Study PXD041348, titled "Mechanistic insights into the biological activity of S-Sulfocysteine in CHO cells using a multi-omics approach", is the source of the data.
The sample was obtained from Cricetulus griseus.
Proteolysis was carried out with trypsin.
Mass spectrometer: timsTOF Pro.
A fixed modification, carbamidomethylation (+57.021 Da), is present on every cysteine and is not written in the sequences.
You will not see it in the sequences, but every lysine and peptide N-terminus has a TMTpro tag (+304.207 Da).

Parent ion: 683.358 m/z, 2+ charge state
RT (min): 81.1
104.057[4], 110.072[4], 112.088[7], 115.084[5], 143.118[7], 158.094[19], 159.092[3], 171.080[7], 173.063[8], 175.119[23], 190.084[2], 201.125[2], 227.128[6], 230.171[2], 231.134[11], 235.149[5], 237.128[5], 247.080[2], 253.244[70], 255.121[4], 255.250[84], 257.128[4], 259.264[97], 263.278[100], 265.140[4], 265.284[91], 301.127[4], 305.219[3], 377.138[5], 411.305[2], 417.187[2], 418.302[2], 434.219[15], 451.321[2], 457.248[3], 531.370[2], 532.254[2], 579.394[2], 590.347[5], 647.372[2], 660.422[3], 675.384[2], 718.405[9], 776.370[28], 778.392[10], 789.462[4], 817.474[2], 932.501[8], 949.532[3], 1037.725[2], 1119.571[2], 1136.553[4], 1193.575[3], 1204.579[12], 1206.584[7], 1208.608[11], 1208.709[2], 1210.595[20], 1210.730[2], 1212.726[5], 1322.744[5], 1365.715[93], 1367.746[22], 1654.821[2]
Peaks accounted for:
175.12,y1
434.22,y4
776.37,y8
590.35,b3
647.37,b4
718.41,b5
817.47,b6
932.50,b7
158.09,y1-NH3
417.19,y4-NH3
1365.72,p
112.09,imm. R-NH3
Rank 1: GLDGAVDMGAR (90%)
Formula: C50[13C]7H97N15[15N]2O19S
Share of listed intensity explained: 24%
Bonds covered: 6 of 10
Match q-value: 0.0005
Protein match: Aldehyde dehydrogenase family 16 member A1 (Aldh16a1, G3I000)
Position in protein: 335-345
Order taken from the database: G1-D3, M8-A10